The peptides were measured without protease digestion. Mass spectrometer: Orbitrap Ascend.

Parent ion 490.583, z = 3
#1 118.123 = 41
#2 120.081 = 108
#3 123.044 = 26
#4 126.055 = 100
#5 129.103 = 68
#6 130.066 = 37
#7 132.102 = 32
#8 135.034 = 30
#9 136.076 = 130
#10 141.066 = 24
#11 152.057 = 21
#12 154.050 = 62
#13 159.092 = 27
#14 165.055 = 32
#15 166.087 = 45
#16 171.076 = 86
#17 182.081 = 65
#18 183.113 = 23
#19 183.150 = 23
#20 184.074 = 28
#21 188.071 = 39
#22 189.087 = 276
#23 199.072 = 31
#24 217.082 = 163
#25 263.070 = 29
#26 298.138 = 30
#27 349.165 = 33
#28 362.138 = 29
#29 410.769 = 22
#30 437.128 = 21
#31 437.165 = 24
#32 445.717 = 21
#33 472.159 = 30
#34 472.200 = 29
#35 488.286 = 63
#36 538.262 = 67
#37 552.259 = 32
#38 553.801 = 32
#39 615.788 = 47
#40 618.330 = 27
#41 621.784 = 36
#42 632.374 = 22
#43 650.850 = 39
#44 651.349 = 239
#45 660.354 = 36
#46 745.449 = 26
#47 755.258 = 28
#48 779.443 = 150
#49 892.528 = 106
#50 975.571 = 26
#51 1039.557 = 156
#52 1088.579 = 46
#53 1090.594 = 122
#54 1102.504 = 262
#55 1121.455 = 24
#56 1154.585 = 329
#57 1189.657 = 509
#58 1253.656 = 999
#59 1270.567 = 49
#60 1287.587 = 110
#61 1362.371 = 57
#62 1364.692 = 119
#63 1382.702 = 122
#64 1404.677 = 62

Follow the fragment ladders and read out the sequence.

The precursor ion (m/z 490.583, charge 3+) has a neutral mass of 1468.727 Da.

The y ladder begins at 19.018 (water plus a proton) and is read from the C-terminus:
y1 166.087: +147.069 = F
y ion 538.262: +372.175 = possibly W + W
y ion 651.349: +113.087 = L/I
y ion 779.443: +128.094 = K
y ion 892.528: +113.085 = L/I
y ion 1039.557: +147.029 = M(+15.99)
y ion 1154.585: +115.028 = D
y ion 1253.656: +99.071 = V
y ion 1382.702: +129.046 = E
MH+ - last y ion: 87.03 = S

b ladder, starting at 1.007 for a proton, read from the N-terminus:
b2 217.082: +216.075 = a gap that could be C + L/I, or D + T, or E + S
b ion 1088.579: +871.497 = residues left unassigned
The gap from the last b ion to the whole peptide (MH+, less water) is 363.14, which corresponds to residues left unassigned

The complement of y 538.262 lies 156.10 from b 1088.579: R
The complement of y 166.087 lies 216.08 from b 1088.579: a gap that could be C + L/I, or D + T, or E + S

Sequence with mass gaps: SEVDM[Oxidation]LKLR(216.08 Da)F. Leu and Ile weigh the same, so both are written L.

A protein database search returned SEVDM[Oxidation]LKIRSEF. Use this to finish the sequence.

216.08: SE, 216.075 by calculation
Peptide mass: 1468.723 Da (calculated).

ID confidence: high
Ions assigned: 120.081 -> F immonium | 166.087 -> y1 | 189.087 -> a2 | 199.072 -> b2-H2O | 217.082 -> b2 | 263.070 -> internal-DM[Oxidation] | 298.138 -> b3-H2O | 362.138 -> internal-VDM[Oxidation] | 538.262 -> y4 | 618.330 -> y10-H2O++ | 651.349 -> y5 | 779.443 -> y6 | 892.528 -> y7 | 1039.557 -> y8 | 1088.579 -> b9 | 1090.594 -> y9-CH4SO | 1154.585 -> y9 | 1189.657 -> y10-CH4SO | 1253.656 -> y10 | 1364.692 -> y11-H2O | 1382.702 -> y11